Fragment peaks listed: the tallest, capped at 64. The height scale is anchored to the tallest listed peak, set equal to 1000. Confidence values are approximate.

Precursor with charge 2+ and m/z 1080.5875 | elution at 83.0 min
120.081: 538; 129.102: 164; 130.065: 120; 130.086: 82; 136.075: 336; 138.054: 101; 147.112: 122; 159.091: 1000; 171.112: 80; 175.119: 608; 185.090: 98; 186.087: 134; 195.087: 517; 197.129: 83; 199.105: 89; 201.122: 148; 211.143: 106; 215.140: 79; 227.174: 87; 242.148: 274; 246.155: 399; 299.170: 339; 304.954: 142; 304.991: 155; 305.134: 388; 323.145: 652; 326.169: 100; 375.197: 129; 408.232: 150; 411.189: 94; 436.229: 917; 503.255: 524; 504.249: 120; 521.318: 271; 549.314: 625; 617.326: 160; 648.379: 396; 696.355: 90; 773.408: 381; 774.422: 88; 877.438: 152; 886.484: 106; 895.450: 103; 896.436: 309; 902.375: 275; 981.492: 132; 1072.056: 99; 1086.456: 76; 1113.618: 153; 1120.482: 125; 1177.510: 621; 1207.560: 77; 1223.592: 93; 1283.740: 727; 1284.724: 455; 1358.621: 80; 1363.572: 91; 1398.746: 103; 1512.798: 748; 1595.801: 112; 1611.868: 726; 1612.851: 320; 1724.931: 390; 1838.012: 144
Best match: HGQLIVNDGINLLGVLEEAR [confident]
Modified residues: none
Calculated monoisotopic mass: 2159.1699 Da
Error: -4.4 ppm
Matched intensity: 58%
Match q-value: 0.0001
Protein match: BTB/POZ domain-containing protein KCTD9 (Kctd9, Q80UN1)
Observed mass: 2159.160 Da
Fragment annotation:
120.081: 538 "unassigned"; 129.102: 164 "unassigned"; 130.065: 120 "unassigned"; 130.086: 82 "unassigned"; 136.075: 336 "unassigned"; 138.054: 101 "unassigned"; 147.112: 122 "unassigned"; 159.091: 1000 "unassigned"; 171.112: 80 "internal GI"; 175.119: 608 "y1"; 185.090: 98 "unassigned"; 186.087: 134 "internal GQ"; 195.087: 517 "b2"; 197.129: 83 "unassigned"; 199.105: 89 "unassigned"; 201.122: 148 "unassigned"; 211.143: 106 "unassigned"; 215.140: 79 "unassigned"; 227.174: 87 "internal LI"; 242.148: 274 "internal QL"; 246.155: 399 "y2"; 299.170: 339 "internal GQL"; 304.954: 142 "unassigned"; 304.991: 155 "unassigned"; 305.134: 388 "b3-18"; 323.145: 652 "b3"; 326.169: 100 "unassigned"; 375.197: 129 "y3"; 408.232: 150 "a4"; 411.189: 94 "unassigned"; 436.229: 917 "b4"; 503.255: 524 "unassigned"; 504.249: 120 "y4"; 521.318: 271 "a5"; 549.314: 625 "b5"; 617.326: 160 "y5"; 648.379: 396 "b6"; 696.355: 90 "unassigned"; 773.408: 381 "y7"; 774.422: 88 "unassigned"; 877.438: 152 "b8"; 886.484: 106 "y8"; 895.450: 103 "unassigned"; 896.436: 309 "unassigned"; 902.375: 275 "unassigned"; 981.492: 132 "unassigned"; 1072.056: 99 "unassigned"; 1086.456: 76 "unassigned"; 1113.618: 153 "y10"; 1120.482: 125 "unassigned"; 1177.510: 621 "unassigned"; 1207.560: 77 "unassigned"; 1223.592: 93 "unassigned"; 1283.740: 727 "y12"; 1284.724: 455 "unassigned"; 1358.621: 80 "unassigned"; 1363.572: 91 "unassigned"; 1398.746: 103 "y13"; 1512.798: 748 "y14"; 1595.801: 112 "unassigned"; 1611.868: 726 "y15"; 1612.851: 320 "unassigned"; 1724.931: 390 "y16"; 1838.012: 144 "y17"

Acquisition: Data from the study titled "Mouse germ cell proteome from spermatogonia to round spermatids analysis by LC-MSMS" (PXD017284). The sample under study is from Mus musculus. Recorded for this sample: material: male germ cells; fraction: fraction 3. Digestion: trypsin. These are HCD spectra acquired on Q Exactive HF.